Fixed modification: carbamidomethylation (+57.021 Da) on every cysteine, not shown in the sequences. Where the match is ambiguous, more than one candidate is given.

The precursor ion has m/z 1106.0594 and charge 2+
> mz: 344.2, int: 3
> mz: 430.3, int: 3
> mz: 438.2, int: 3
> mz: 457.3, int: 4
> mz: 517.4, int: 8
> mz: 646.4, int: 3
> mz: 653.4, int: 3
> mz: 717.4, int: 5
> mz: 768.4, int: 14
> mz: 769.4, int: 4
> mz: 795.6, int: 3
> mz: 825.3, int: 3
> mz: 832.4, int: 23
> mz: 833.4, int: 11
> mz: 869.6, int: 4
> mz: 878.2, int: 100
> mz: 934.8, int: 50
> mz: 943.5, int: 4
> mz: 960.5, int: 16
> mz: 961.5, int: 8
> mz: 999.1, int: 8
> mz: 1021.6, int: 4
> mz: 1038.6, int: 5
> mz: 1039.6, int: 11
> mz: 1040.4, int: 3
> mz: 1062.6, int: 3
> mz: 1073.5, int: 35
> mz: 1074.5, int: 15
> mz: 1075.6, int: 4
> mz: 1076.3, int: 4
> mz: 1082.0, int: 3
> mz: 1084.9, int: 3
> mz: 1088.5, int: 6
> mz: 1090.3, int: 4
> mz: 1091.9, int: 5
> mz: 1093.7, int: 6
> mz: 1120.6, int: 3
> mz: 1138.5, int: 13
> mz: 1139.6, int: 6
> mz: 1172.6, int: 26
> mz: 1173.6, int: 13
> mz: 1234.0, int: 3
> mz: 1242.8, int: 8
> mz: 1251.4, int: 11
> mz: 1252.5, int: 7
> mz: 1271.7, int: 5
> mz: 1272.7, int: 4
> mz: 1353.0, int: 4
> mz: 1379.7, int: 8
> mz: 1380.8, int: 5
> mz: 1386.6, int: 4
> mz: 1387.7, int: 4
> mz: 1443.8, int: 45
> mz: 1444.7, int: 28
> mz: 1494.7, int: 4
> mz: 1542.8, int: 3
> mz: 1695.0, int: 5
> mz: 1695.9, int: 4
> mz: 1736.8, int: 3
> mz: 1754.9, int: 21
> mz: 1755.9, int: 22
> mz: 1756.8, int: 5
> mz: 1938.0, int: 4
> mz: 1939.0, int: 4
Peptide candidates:
1. DVELPDVGDVVLQDAESGVVR: 0.99
PTMs: none
Chemical formula: C94H155N25O36
Theoretical neutral mass: 2210.1067 Da
Backbone bonds with an ion: 16 of 20
Protein: Uncharacterized protein Rv1480 (Rv1480, P9WLX5)
Taxon: Mycobacterium tuberculosis
Residues the ladder does not order: D1-V2, P5-D6, G18-V19, V20-R21
Peak labels:
> mz: 344.2, int: 3 <b3+>
> mz: 430.3, int: 3 <y4+>
> mz: 438.2, int: 3 <?>
> mz: 457.3, int: 4 <b4+>
> mz: 517.4, int: 8 <y5+>
> mz: 646.4, int: 3 <y6+>
> mz: 653.4, int: 3 <?>
> mz: 717.4, int: 5 <y7+>
> mz: 768.4, int: 14 <b7+>
> mz: 769.4, int: 4 <b7+ isotope>
> mz: 795.6, int: 3 <?>
> mz: 825.3, int: 3 <b8+>
> mz: 832.4, int: 23 <y8+>
> mz: 833.4, int: 11 <y8+ isotope>
> mz: 869.6, int: 4 <?>
> mz: 878.2, int: 100 <y17++>
> mz: 934.8, int: 50 <y18++>
> mz: 943.5, int: 4 <y9-NH3+>
> mz: 960.5, int: 16 <y9+>
> mz: 961.5, int: 8 <y9+ isotope>
> mz: 999.1, int: 8 <y19++>
> mz: 1021.6, int: 4 <b10-H2O+>
> mz: 1038.6, int: 5 <?>
> mz: 1039.6, int: 11 <b10+>
> mz: 1040.4, int: 3 <b10+ isotope>
> mz: 1062.6, int: 3 <?>
> mz: 1073.5, int: 35 <y10+>
> mz: 1074.5, int: 15 <y10+ isotope>
> mz: 1075.6, int: 4 <?>
> mz: 1076.3, int: 4 <?>
> mz: 1082.0, int: 3 <?>
> mz: 1084.9, int: 3 <?>
> mz: 1088.5, int: 6 <?>
> mz: 1090.3, int: 4 <?>
> mz: 1091.9, int: 5 <?>
> mz: 1093.7, int: 6 <?>
> mz: 1120.6, int: 3 <b11-H2O+>
> mz: 1138.5, int: 13 <b11+>
> mz: 1139.6, int: 6 <b11+ isotope>
> mz: 1172.6, int: 26 <y11+>
> mz: 1173.6, int: 13 <y11+ isotope>
> mz: 1234.0, int: 3 <?>
> mz: 1242.8, int: 8 <?>
> mz: 1251.4, int: 11 <?>
> mz: 1252.5, int: 7 <?>
> mz: 1271.7, int: 5 <y12+>
> mz: 1272.7, int: 4 <y12+ isotope>
> mz: 1353.0, int: 4 <?>
> mz: 1379.7, int: 8 <b13+>
> mz: 1380.8, int: 5 <b13+ isotope>
> mz: 1386.6, int: 4 <y13+>
> mz: 1387.7, int: 4 <y13+ isotope>
> mz: 1443.8, int: 45 <y14+>
> mz: 1444.7, int: 28 <y14+ isotope>
> mz: 1494.7, int: 4 <b14+>
> mz: 1542.8, int: 3 <y15+>
> mz: 1695.0, int: 5 <?>
> mz: 1695.9, int: 4 <?>
> mz: 1736.8, int: 3 <y17-H2O+>
> mz: 1754.9, int: 21 <y17+>
> mz: 1755.9, int: 22 <y17+ isotope>
> mz: 1756.8, int: 5 <?>
> mz: 1938.0, int: 4 <b19+>
> mz: 1939.0, int: 4 <b19+ isotope>

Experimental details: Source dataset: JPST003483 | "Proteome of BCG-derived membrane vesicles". In terms of species, the sample is from Mycobacterium tuberculosis variant bovis BCG. The sample: strain: BCG; material: membrane vesicles; extract: SDS-PAGE in-gel tryptic digest. The protein sample was treated with trypsin for digestion. Instrument: LTQ Orbitrap Velos Pro. MS2 resolution: low (0.5 m/z tolerance).